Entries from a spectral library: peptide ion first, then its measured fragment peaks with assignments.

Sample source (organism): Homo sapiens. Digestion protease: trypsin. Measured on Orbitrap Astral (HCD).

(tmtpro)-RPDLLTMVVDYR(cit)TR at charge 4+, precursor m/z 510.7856
(115.086 : 9)
(136.076 : 28) immonium Y
(175.120 : 9) y_1
(232.151 : 9)
(251.102 : 20)
(276.167 : 8) y_2
(277.161 : 8)
(305.220 : 8)
(337.200 : 32) b_3(2+)
(343.728 : 6)
(393.743 : 8) b_4(2+)
(405.176 : 7)
(416.225 : 6) y_3-NH3
(433.251 : 6) y_3
(442.683 : 7)
(450.285 : 25) b_5(2+)
(478.306 : 6)
(486.809 : 8)
(487.778 : 7)
(491.805 : 37) b_6-H2O(2+)
(500.286 : 11)
(500.808 : 87) b_6(2+)
(506.535 : 10)
(506.777 : 11)
(530.316 : 15)
(531.379 : 8)
(544.314 : 7)
(544.817 : 7)
(552.328 : 51)
(553.314 : 6)
(557.323 : 38) b_7-H2O(2+)
(562.238 : 6)
(566.328 : 100) b_7(2+)
(576.789 : 6)
(579.290 : 14) y_4-NH3
(587.339 : 9)
(596.314 : 17) y_4
(607.363 : 7)
(615.863 : 31) b_8(2+)
(616.997 : 9)
(620.369 : 9)
(627.849 : 6)
(636.688 : 9)
(665.399 : 9) b_9(2+)
(668.336 : 21)
(694.314 : 38) y_5-NH3
(702.787 : 13)
(711.340 : 27) y_5
(713.417 : 7)
(722.906 : 11) b_10(2+)
(728.739 : 6)
(751.370 : 14)
(769.449 : 9) b_4-NH3
(793.383 : 15) y_6-NH3
(810.407 : 9) y_6
(828.640 : 14)
(829.797 : 8)
(925.744 : 9)
(997.271 : 21)
(1000.629 : 7)
(1001.622 : 8)
(1004.765 : 19)
(1005.009 : 7)
(1104.663 : 8)
Conf.: probable